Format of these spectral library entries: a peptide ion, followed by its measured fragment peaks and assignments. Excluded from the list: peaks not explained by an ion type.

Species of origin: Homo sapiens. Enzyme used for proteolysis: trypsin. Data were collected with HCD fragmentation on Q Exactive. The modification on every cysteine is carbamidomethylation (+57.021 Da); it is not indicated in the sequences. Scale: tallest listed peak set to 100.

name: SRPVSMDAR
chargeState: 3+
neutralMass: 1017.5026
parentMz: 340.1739
#m/z,RelativeIntensity,ion
72.081,78.9,immonium V
104.053,82.4,immonium M
112.087,22.1,immonium R-NH3
158.092,14.5,y1-NH3
175.119,69.0,y1
227.114,33.4,b2-NH3
244.140,25.7,b2
246.156,100.0,y2
361.183,94.5,y3
412.266,26.0,a4
440.261,61.9,b4
492.224,32.5,y4
499.295,16.1,a5
509.283,29.2,b5-H2O
527.293,60.0,b5
579.257,27.8,y5
Confidence: firm, 99%

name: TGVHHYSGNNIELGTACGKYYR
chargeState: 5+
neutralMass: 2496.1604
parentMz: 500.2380
#m/z,RelativeIntensity,ion
175.119,6.3,y1
338.181,3.8,y2
423.699,7.4,y6^2+
459.217,13.8,y7^2+
477.215,27.6,b9^2+
509.741,9.6,y8^2+
525.230,5.0,b10-H2O^2+
525.724,18.2,b10-NH3^2+
529.247,9.3,y9-H2O^2+
532.261,3.7,b5
534.236,100.0,b10^2+
538.253,53.9,y9^2+
582.264,4.6,b11-NH3^2+
585.789,6.0,y10-H2O^2+
590.778,16.4,b11^2+
594.794,49.3,y10^2+
629.339,3.9,y4
650.310,24.4,y11-H2O^2+
655.298,7.8,b12^2+
659.314,27.9,y11^2+
686.358,18.6,y5
695.323,5.1,b6
782.356,3.4,b7
846.390,20.7,y6
917.430,12.5,y7
953.421,12.1,b9
1067.465,6.9,b10
1075.497,9.6,y9
Confidence: firm, 99%

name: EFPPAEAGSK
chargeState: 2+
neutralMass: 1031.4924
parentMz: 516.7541
#m/z,RelativeIntensity,ion
84.081,1.2,immonium K-NH3
120.081,5.2,immonium F
129.102,1.9,y1-H2O
147.112,1.3,y1
249.123,26.3,a2
259.108,3.8,b2-H2O
277.118,5.8,b2
291.166,1.1,y3
330.171,9.8,y7^2+
356.160,1.5,b3-H2O
362.204,3.4,y4
369.691,1.5,y8-H2O^2+
378.698,100.0,y8^2+
395.192,1.5,int PPAE
491.245,1.9,y5
562.282,3.6,y6
641.329,1.1,y7-H2O
659.335,34.8,y7
738.377,1.4,y8-H2O
756.387,34.8,y8
Confidence: firm, 99%

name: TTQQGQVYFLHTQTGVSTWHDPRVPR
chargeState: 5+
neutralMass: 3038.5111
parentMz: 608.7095
#m/z,RelativeIntensity,ion
230.113,1.8,int TQ
253.093,3.4,int HD
257.123,2.8,int QQ
304.187,2.8,y5-NH3^2+
312.700,100.0,y5^2+
313.151,2.5,b3-H2O
314.146,2.8,int QQG
459.220,2.2,b4
531.782,2.1,y8^2+
582.310,2.2,y9^2+
624.387,7.9,y5
625.824,8.9,y10^2+
627.264,3.8,b6-NH3
644.300,3.1,b6
663.009,2.0,y17^3+
663.344,2.8,y17^3+ M+1
703.867,1.7,y12^2+
712.034,5.5,y18^3+
743.365,1.8,b7
754.388,2.5,y13^2+
766.389,11.5,y19^3+
799.412,5.2,y20^3+
818.420,1.7,y14^2+
837.388,3.7,b15-NH3^2+
868.943,3.5,y15^2+
886.923,2.0,b16-NH3^2+
937.471,2.2,y16^2+
Confidence: firm, 99%